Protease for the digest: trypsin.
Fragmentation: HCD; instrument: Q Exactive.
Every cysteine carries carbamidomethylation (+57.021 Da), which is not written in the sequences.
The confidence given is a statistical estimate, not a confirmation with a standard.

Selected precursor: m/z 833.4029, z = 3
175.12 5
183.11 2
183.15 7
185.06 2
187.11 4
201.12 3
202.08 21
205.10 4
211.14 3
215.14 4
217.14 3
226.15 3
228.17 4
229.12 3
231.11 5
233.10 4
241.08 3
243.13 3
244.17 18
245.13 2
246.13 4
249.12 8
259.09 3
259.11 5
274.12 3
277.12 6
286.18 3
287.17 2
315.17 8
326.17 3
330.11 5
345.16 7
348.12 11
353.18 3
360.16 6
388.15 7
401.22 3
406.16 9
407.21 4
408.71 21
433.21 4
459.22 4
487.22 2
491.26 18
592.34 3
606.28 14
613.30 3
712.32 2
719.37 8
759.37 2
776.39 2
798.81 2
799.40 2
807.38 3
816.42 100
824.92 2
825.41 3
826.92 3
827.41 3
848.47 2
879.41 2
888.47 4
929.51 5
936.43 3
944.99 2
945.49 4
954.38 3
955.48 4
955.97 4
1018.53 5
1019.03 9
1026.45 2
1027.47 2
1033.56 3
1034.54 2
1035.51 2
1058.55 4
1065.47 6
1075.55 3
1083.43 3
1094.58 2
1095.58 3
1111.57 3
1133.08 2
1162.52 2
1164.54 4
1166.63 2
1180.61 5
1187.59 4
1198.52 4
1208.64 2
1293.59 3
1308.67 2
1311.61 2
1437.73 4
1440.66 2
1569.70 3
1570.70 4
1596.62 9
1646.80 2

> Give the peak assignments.
175.12 = y1 | 491.26 = y5 | 606.28 = y6 | 719.37 = y7 | 816.42 = y8 | 408.71 = y8^2+ | 929.51 = y9 | 1058.55 = y10 | 1187.59 = y11 | 277.12 = b2 | 406.16 = b3 | 1198.52 = b10 | 1311.61 = b11 | 1440.66 = b12 | 1569.70 = b13 | 799.40 = y8-NH3 | 259.11 = b2-H2O | 388.15 = b3-H2O | 487.22 = b4-H2O | 1293.59 = b11-H2O | 712.32 = b12-NH3^2+ | 249.12 = a2 | 183.15 = int IP-CO | 201.12 = int EV-CO | 211.14 = int IP | 215.14 = int TI | 229.12 = int EV | 243.13 = int IE | 326.17 = int PLD | 433.21 = int FEVG | 1570.70 = b13 M+1

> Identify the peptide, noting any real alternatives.
EFEVGEDKYTIEEIPLDSGATR
Confidence: very strong